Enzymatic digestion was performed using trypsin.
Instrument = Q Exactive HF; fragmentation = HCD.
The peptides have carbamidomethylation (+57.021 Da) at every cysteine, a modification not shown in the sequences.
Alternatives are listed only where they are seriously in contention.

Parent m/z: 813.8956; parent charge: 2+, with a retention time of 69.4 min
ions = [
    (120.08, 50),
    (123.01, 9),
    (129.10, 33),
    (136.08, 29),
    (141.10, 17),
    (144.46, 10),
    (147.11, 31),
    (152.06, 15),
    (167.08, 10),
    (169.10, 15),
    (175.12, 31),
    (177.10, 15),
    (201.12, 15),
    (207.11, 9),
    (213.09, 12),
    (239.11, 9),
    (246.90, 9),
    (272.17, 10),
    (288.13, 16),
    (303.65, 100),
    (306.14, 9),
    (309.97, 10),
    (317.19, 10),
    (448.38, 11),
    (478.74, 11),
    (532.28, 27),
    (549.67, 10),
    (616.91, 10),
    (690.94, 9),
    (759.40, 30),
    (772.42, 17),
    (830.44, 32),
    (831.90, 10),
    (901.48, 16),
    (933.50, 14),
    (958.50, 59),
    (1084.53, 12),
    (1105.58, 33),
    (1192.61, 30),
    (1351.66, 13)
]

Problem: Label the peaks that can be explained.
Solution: y1 +R (175.12), y3 +AA (317.19), y5 +SQ (532.28), y7 +NI (759.40), y8 +A (830.44), y9 +A (901.48), y10 +G (958.50), y11 +F (1105.58), y12 +S (1192.61), b3 +GFT (306.14), b3-H2O (288.13), a2 (177.10), int. IS (201.12), imm. F (120.08)

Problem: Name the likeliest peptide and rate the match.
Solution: GFTESFGAANISQAAR (0.99)

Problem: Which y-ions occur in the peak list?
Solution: y1, y3, y5, y7, y8, y9, y10, y11 and y12.

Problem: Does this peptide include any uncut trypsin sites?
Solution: Count: 0.

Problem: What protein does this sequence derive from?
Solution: General transcription factor 3C polypeptide 1 (GTF3C1, Q12789, Homo sapiens), residues 1958 to 1973.

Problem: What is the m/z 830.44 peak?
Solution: m/z 830.44 is assigned as y8, that is, the last 8 residues (ANISQAAR), charge 1+.